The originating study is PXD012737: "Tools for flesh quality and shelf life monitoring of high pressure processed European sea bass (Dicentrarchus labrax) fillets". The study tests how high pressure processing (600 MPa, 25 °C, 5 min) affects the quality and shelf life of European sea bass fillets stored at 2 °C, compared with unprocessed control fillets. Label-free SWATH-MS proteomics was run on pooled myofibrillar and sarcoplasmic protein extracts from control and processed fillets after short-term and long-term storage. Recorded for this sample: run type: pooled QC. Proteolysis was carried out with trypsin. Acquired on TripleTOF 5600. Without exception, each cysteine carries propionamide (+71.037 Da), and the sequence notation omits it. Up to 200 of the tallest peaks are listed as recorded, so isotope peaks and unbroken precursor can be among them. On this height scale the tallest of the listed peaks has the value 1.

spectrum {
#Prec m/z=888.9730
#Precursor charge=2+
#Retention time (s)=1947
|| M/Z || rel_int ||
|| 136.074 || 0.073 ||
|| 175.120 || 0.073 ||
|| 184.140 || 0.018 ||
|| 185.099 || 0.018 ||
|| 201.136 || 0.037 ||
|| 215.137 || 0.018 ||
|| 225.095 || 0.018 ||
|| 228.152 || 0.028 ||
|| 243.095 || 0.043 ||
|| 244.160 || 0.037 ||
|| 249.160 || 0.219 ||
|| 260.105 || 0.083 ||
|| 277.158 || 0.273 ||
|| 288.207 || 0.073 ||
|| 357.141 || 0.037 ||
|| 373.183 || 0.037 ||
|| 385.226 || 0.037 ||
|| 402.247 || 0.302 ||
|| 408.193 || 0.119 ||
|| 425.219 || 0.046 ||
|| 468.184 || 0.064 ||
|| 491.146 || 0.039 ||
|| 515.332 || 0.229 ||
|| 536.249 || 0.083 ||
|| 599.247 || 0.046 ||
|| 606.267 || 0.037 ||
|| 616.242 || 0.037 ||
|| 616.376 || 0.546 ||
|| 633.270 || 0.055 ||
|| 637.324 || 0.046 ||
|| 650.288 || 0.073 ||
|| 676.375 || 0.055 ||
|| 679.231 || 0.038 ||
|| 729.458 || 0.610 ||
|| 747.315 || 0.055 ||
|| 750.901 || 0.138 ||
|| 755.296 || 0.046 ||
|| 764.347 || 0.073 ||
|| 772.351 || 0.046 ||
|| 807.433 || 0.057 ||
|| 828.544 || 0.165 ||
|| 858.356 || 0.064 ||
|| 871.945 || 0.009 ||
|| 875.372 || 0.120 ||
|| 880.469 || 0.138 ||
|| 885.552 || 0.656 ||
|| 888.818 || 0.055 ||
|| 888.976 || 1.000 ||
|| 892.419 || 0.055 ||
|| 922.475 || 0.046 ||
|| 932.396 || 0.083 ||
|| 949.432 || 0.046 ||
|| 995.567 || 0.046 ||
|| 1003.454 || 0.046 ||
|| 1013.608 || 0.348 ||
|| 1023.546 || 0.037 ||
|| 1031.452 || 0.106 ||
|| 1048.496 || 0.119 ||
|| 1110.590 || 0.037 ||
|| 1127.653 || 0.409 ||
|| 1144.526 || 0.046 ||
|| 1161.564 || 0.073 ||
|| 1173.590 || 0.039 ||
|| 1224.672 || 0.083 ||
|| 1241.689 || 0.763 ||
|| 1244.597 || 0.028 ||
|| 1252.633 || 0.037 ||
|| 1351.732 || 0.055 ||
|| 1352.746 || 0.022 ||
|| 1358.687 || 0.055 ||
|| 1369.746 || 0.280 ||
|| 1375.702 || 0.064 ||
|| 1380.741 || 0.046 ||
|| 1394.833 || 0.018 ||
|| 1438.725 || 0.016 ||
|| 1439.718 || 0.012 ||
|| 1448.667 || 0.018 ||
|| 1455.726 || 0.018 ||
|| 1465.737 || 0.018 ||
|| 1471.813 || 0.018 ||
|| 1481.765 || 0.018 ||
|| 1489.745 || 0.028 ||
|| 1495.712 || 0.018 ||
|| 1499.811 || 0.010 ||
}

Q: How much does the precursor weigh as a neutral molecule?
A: In daltons, 1775.931, from (m/z − 1.00728) × 2.

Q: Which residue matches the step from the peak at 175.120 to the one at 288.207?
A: With a residue mass of 113.084, leucine or isoleucine (L/I) matches the gap of 113.087.

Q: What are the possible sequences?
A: YLMQNNQGVLTLNIR (confidence 99%)

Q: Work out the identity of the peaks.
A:
- imm. Y, 136.074
- y1, 175.120
- internal LT, 215.137
- a2, 249.160
- internal MQ, 260.105
- b2, 277.158
- y2, 288.207
- y3-17, 385.226
- y3, 402.247
- b3, 408.193
- y4, 515.332
- b4, 536.249
- y5, 616.376
- b5-17, 633.270
- b5, 650.288
- y12-18^2, 676.375
- y6, 729.458
- b6-17, 747.315
- y13^2, 750.901
- b6, 764.347
- y14^2, 807.433
- y7, 828.544
- b7-17, 875.372
- prec-17^2, 880.469
- y8, 885.552
- prec^2, 888.976
- b8-17, 932.396
- b8, 949.432
- y9, 1013.608
- b9-17, 1031.452
- b9, 1048.496
- y10, 1127.653
- b10-17, 1144.526
- b10, 1161.564
- y11-17, 1224.672
- y11, 1241.689
- b11-18, 1244.597
- y12-18, 1351.732
- y12-18 M+1, 1352.746
- b12-17, 1358.687
- y12, 1369.746
- b12, 1375.702
- b13, 1489.745

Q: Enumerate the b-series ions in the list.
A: b2, b3, b4, b5, b6, b8, b9, b10, b12 and b13.

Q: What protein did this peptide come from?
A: Myosin-binding protein C, fast-type (mybpc2b, A0A8C4ESW7), residues 1130 to 1144.